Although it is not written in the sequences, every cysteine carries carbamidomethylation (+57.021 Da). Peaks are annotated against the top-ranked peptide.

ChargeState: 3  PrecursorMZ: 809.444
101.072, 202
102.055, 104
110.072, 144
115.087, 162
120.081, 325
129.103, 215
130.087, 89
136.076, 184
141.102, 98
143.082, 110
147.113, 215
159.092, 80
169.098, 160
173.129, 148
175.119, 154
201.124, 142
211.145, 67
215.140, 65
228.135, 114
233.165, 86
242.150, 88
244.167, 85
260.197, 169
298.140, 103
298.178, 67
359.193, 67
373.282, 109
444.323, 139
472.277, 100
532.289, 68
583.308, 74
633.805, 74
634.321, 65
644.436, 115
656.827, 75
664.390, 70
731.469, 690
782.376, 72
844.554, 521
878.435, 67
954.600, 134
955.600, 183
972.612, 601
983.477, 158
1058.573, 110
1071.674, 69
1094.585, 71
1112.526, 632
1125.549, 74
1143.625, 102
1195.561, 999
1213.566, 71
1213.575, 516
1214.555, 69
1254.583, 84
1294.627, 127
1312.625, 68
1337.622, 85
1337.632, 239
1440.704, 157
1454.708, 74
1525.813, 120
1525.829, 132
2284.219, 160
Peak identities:
147.113,y(1) +K
260.197,y(2) +L
373.282,y(3) +L
444.323,y(4) +A
644.436,y(6) +SL
731.469,y(7) +S
844.554,y(8) +I
972.612,y(9) +Q
1071.674,y(10) +V
1058.573,y(19) 2+
2284.219,y(21) +PA
143.082,b(2) +AA
1125.549,b(11)
1254.583,b(12) +E
1454.708,b(14) +TV
129.103,y(1)-H2O
130.087,y(1)-NH3
954.600,y(9)-H2O
1337.632,b(13)-H2O
115.087,a(2)
298.140,PAE internal
359.193,SSLA internal
101.072,immonium Q
102.055,immonium E
Shortlist:
  AAPAEELRDTAETVQISSLALLK, probability 0.99
Elemental formula: C105H180N28O37
Calculated mass: 2425.3064 Da
Share of listed intensity explained: 43%
Bond coverage: 13 of 22
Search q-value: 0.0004
From protein: Proteasome regulatory non-ATPase subunit 11 (Tb10.70.4510, Q38BU2)
Protein's organism: Trypanosoma brucei
Measured neutral mass: 2425.310 Da

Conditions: Material from Trypanosoma brucei was analysed. The sample: material: cells; time: bloodstream form. Proteins were cut into peptides with trypsin. Instrument used: Q Exactive. Fragment m/z values are singly charged equivalents where a charge could be assigned, and as recorded otherwise.